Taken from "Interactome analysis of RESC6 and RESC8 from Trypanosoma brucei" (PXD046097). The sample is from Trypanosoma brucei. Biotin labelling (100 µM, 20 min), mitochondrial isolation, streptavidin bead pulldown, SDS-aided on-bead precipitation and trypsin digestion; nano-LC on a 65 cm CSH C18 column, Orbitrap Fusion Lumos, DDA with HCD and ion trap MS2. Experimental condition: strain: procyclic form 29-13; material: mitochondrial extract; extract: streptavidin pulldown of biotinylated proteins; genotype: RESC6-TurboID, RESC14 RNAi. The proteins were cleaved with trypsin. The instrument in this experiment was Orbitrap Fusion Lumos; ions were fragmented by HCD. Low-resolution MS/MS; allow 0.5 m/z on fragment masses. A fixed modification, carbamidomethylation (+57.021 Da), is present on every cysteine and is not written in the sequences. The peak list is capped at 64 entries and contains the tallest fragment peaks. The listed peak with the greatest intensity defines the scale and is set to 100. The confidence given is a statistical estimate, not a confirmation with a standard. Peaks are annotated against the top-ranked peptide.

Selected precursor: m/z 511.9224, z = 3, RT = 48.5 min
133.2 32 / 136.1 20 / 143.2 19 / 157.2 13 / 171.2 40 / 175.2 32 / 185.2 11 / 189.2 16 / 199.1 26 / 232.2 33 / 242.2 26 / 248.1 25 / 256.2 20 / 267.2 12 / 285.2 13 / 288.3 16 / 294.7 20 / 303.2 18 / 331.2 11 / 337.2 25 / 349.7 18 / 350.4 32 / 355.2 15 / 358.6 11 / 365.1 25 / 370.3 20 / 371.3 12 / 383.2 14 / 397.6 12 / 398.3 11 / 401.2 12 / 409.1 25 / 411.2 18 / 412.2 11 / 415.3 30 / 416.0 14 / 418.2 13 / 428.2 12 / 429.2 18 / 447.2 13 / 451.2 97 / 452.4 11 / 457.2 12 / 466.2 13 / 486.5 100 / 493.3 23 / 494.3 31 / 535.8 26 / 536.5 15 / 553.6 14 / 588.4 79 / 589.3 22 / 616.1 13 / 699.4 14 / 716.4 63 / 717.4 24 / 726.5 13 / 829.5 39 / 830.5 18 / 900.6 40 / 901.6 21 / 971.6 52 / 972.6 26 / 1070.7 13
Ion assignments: 175.2 (y1 +R), 288.3 (y2 +L), 588.4 (y4 +HY), 716.4 (y5 +Q), 829.5 (y6 +L), 415.3 (y6²⁺), 900.6 (y7 +A), 971.6 (y8 +A), 486.5 (y8²⁺), 1070.7 (y9 +V), 535.8 (y9²⁺), 616.1 (y10²⁺ +C), 157.2 (y1-H2O), 699.4 (y5-NH3), 199.1 (b2-H2O), 189.2 (a2), 451.2 (y7²⁺ or y3), 136.1 (immonium Y), 589.3 (y4 isotope), 717.4 (y5 isotope), 830.5 (y6 isotope), 901.6 (y7 isotope), 972.6 (y8 isotope)
Match: ESSCVAALQHYLR
Certainty: high
Alternative assignments: none close
Calculated monoisotopic mass: 1532.7406 Da
Explained intensity: 52%
Bond coverage: 9 of 12
Protein match: Uncharacterized protein (Tb08.5H5.720, Q57UI2)
Protein's organism: Trypanosoma brucei
Precursor neutral mass: 1532.745 Da